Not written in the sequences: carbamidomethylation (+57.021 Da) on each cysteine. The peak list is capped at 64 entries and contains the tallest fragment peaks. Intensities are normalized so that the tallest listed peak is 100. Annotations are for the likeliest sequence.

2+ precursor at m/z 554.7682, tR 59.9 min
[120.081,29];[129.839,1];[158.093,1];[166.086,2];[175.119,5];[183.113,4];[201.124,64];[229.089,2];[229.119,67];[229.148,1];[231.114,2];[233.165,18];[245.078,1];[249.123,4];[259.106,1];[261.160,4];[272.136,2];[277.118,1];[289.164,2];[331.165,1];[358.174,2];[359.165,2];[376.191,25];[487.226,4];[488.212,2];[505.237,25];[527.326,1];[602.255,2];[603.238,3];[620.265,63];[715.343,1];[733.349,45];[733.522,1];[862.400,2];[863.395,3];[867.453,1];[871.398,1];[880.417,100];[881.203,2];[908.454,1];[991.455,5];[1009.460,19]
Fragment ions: [(175.12, "y1"), (289.16, "y2"), (505.24, "y4"), (620.27, "y5"), (880.42, "y7"), (1009.46, "y8"), (229.12, "b2"), (376.19, "b3"), (158.09, "y1-NH3"), (272.14, "y2-NH3"), (359.17, "y3-NH3"), (487.23, "y4-H2O"), (488.21, "y4-NH3"), (602.26, "y5-H2O"), (603.24, "y5-NH3"), (862.40, "y7-H2O"), (863.40, "y7-NH3"), (991.46, "y8-H2O"), (358.17, "b3-H2O"), (201.12, "a2"), (233.17, "internal-FL-CO"), (245.08, "internal-DE"), (249.12, "internal-EF-CO"), (259.11, "internal-EF-H2O"), (261.16, "internal-FL"), (277.12, "internal-EF"), (120.08, "F immonium")]
Top hit: VEFLDESNR
Posterior probability: 99%
Modified residues: none
Formula: C47H73N13O18
Theoretical neutral mass: 1107.5197 Da
Matched intensity: 87%
Taxon: Hypsibius exemplaris
Stretches of unproven order: E6-S7

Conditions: Species listed for the study: Ramazzottius varieornatus and Hypsibius exemplaris. Conditions of this sample: material: storage cells; treatment: starved 48 h. Enzyme used for proteolysis: trypsin. The peptide ions were fragmented by HCD; the mass spectrometer was Orbitrap Exploris 480.